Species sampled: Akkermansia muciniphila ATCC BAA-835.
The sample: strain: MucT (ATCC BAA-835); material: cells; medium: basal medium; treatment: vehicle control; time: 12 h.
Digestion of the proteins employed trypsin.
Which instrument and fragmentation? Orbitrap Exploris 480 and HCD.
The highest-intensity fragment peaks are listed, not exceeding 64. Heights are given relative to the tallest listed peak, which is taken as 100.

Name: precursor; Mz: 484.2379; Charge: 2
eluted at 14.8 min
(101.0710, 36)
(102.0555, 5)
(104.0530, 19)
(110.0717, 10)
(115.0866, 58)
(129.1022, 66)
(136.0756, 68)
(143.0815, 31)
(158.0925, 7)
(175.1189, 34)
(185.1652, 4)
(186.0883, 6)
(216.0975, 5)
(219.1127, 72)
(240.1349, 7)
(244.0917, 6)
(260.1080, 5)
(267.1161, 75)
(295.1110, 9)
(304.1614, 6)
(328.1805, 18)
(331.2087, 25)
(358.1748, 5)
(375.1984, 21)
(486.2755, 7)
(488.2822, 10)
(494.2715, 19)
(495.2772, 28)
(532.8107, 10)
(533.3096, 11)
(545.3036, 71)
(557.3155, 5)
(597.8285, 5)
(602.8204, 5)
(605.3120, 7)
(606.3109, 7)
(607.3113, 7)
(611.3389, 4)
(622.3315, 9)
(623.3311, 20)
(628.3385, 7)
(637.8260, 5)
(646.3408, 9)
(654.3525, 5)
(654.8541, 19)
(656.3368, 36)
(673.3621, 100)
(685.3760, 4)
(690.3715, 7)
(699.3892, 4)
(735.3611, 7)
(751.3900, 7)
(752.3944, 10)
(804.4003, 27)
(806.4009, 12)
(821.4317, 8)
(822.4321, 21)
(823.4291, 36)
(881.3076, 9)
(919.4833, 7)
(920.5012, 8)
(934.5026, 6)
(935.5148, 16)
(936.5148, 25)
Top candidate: YMQGIAER [secure, 99%]
Mods: none; Molecular formula: C41H66N12O13S; Mass error: +2.0 ppm; Bond coverage: 7 of 7; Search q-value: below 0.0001; From protein: RNA helicase (Amuc_0808, B2UQA6); Position in protein: 1145-1152; Organism: Akkermansia muciniphila; Precursor neutral mass: 966.461 Da
Peak identities:
175.1189	y(1)
304.1614	y(2)
375.1984	y(3)
488.2822	y(4)
545.3036	y(5)
673.3621	y(6)
804.4003	y(7)
295.1110	b(2)
158.0925	y(1)-NH3
358.1748	y(3)-NH3
656.3368	y(6)-NH3
328.1805	y(6)-H2O^2
267.1161	a(2)
186.0883	internal QG
260.1080	internal MQ
101.0710	immonium Q
102.0555	immonium E
104.0530	immonium M
136.0756	immonium Y